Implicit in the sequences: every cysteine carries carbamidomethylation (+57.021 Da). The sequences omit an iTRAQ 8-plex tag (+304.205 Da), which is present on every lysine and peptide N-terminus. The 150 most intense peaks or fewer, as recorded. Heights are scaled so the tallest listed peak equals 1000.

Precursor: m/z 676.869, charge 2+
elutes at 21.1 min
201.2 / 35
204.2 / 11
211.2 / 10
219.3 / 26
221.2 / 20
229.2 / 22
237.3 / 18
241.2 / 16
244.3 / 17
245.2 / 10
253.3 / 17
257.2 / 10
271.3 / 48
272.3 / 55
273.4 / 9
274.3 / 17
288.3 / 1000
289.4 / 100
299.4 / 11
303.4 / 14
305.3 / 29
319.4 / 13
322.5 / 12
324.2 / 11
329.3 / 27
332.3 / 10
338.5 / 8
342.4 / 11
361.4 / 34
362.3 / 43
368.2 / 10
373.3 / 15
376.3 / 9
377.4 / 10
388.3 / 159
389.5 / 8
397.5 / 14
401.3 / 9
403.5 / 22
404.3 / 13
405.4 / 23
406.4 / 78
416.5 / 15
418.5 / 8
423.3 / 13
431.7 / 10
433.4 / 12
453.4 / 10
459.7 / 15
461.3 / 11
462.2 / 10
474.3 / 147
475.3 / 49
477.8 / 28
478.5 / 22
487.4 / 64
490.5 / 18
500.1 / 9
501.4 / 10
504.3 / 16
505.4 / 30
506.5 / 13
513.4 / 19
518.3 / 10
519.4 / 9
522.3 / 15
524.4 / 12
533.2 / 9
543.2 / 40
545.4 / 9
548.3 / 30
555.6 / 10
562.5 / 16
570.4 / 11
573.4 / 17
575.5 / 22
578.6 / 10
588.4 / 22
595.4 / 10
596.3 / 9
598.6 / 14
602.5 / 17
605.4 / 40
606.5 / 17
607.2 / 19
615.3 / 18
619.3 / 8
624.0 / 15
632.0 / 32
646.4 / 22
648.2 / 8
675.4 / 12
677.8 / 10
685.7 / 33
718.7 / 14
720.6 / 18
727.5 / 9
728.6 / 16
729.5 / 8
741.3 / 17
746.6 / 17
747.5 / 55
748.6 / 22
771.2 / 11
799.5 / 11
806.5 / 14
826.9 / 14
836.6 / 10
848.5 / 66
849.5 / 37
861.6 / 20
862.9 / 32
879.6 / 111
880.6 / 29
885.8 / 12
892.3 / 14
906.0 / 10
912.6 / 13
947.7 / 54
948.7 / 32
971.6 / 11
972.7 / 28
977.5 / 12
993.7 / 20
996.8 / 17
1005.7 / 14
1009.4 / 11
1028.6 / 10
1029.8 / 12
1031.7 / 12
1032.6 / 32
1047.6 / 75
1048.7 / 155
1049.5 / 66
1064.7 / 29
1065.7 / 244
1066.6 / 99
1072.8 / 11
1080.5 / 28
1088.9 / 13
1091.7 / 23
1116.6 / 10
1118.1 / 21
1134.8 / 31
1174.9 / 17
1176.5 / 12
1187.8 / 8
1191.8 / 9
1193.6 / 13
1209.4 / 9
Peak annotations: 288.3 -> y(2)+; 1065.7 -> b(8)+; 1048.7 -> b(8)-NH3+; 474.3 -> y(4)+ or y(9)++; 879.6 -> b(6)+; 1066.6 -> b(8)+ isotope; 406.4 -> b(1)+; 1047.6 -> b(8)-H2O+; 848.5 -> y(8)+; 1049.5 -> b(8)-NH3+ isotope; 487.4 -> b(2)-H2O+; 747.5 -> y(7)+; 947.7 -> y(9)+; 271.3 -> y(2)-NH3+; 849.5 -> y(8)+ isotope; 948.7 -> y(9)+ isotope; 505.4 -> b(2)+; 880.6 -> b(6)+ isotope; 403.5 -> y(3)+; 748.6 -> y(7)+ isotope; 861.6 -> b(6)-H2O+; 506.5 -> b(2)+ isotope
Interpretation: TVTGTDADLR
Est. probability: 99%
Mods: only the fixed ones; Explained intensity: 51%; Cleavages seen: 6 of 9; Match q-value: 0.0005; Neutral mass: 1351.723 Da; Order not fixed by the main ion series: G4-D6, L9-R10

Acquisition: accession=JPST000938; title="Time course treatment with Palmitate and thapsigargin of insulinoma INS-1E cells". The biological source of the sample is Rattus rattus. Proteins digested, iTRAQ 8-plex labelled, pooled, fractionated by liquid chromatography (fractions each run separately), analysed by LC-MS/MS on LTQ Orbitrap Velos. Conditions of this sample: material: INS-1E insulinoma cells; strain: INS-1E. The protease used was trypsin. Instrument = LTQ Orbitrap Velos; fragmentation = CID. The fragment scans are low resolution (about ±0.5 m/z).